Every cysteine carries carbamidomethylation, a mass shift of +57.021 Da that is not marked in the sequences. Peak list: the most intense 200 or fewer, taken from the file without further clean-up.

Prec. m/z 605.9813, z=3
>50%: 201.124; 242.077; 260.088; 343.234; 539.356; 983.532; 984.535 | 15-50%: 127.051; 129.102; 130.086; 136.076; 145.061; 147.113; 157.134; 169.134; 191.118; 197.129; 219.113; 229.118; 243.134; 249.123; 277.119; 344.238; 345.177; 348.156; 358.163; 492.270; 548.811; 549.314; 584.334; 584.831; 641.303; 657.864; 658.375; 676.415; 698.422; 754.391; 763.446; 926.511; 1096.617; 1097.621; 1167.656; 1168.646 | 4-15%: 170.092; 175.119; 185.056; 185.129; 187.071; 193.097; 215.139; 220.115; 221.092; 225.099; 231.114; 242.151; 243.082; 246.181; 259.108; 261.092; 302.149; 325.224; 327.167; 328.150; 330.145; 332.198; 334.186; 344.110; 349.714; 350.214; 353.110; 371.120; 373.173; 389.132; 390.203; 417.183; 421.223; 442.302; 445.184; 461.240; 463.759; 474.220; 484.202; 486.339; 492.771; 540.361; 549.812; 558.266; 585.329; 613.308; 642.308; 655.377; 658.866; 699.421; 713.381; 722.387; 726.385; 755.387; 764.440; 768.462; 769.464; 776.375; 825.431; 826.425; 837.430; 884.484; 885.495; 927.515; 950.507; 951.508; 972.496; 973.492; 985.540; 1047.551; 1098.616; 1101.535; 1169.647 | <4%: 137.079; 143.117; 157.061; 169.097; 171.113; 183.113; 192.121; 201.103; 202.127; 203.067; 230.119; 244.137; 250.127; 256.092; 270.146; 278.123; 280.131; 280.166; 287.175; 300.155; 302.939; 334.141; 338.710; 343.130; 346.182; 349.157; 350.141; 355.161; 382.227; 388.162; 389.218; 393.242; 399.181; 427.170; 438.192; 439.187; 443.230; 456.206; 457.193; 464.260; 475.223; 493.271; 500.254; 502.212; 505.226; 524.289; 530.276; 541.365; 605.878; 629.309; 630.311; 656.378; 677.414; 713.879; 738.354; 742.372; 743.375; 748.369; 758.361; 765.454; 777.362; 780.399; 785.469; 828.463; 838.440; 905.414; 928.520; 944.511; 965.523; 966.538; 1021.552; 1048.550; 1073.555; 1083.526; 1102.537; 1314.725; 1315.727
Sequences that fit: {"GSDLEFALGYSHPVPVK": "near certain"}
Modifications: none
Precursor error: +1.0 ppm
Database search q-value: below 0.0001
Protein's organism: Frankia alni
Order not shown by the fragments: G1-S2
Labelled peaks: y1 +K = 147.113, y2 +V = 246.181, y3 +P = 343.234, y4 +V = 442.302, y5 +P = 539.356, y6 +H = 676.415, y6(2+) = 338.710, y7 +S = 763.446, y7(2+) = 382.227, y8 +Y = 926.511, y8(2+) = 463.759, y9 +G = 983.532, y9(2+) = 492.270, y10 +L = 1096.617, y10(2+) = 548.811, y11 +A = 1167.656, y11(2+) = 584.334, y12 +F = 1314.725, y12(2+) = 657.864, y13(2+) +E = 722.387, b2 +GS = 145.061, b3 +D = 260.088, b4 +L = 373.173, b5 +E = 502.212, y1-H2O = 129.102, y1-NH3 = 130.086, y3-H2O = 325.224, y9-H2O = 965.523, y13-H2O(2+) = 713.381, b2-H2O = 127.051, b3-H2O = 242.077, b4-H2O = 355.161, b5-H2O = 484.202, a4 = 345.177, a5 = 474.220, int. LG-CO = 143.117, int. AL-CO = 157.134, int. PV-CO = 169.134, int. LG = 171.113, int. SD-H2O = 185.056, int. AL = 185.129, int. FA-CO = 191.118, int. GY-CO = 193.097, int. PV = 197.129, int. DL-CO = 201.124, int. SD = 203.067, int. LE-CO = 215.139, int. FA = 219.113, int. GY = 221.092, int. SH = 225.099, int. DL = 229.118, int. ALG = 242.151, int. LE = 243.134, int. EF-CO = 249.123, int. EF-H2O = 259.108, int. EF = 277.119, int. EFA-H2O = 330.145, int. FAL = 332.198, int. HPV = 334.186, int. EFA = 348.156, int. DLE = 358.163, int. YSH = 388.162, int. FALG = 389.218, int. LEF = 390.203, int. SHPV = 421.223, int. GYSH = 445.184, int. LEFA = 461.240, int. DLEF = 505.226, imm(Y) = 136.076, imm(Y) M+1 = 137.079, int. FA-CO M+1 = 192.121, int. DL-CO M+1 = 202.127, int. FA M+1 = 220.115, int. DL M+1 = 230.119, b3-H2O M+1 = 243.082, int. LE M+1 = 244.137, int. EF-CO M+1 = 250.127, b3 M+1 = 261.092, int. EF M+1 = 278.123, y3 M+1 = 344.238, a4 M+1 = 346.182, int. EFA M+1 = 349.157, y8(2+) M+1 = 464.260, a5 M+1 = 475.223, y9(2+) M+1 = 492.771, y9(2+) M+2 = 493.271, y5 M+1 = 540.361, y5 M+2 = 541.365, y10(2+) M+1 = 549.314, y10(2+) M+2 = 549.812, y11(2+) M+1 = 584.831, y11(2+) M+2 = 585.329, y6 M+1 = 677.414, y13-H2O(2+) M+1 = 713.879, y8 M+1 = 927.515, y8 M+2 = 928.520, y9 M+1 = 984.535, y9 M+2 = 985.540, y10 M+1 = 1097.621, y10 M+2 = 1098.616, y12 M+1 = 1315.727

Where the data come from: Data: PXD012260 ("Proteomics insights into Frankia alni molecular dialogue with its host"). Biological source: Frankia alni ACN14a. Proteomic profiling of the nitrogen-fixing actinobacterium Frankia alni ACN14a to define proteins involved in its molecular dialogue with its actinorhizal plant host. Digestion protease: trypsin. Mass spectrometer used: Q Exactive.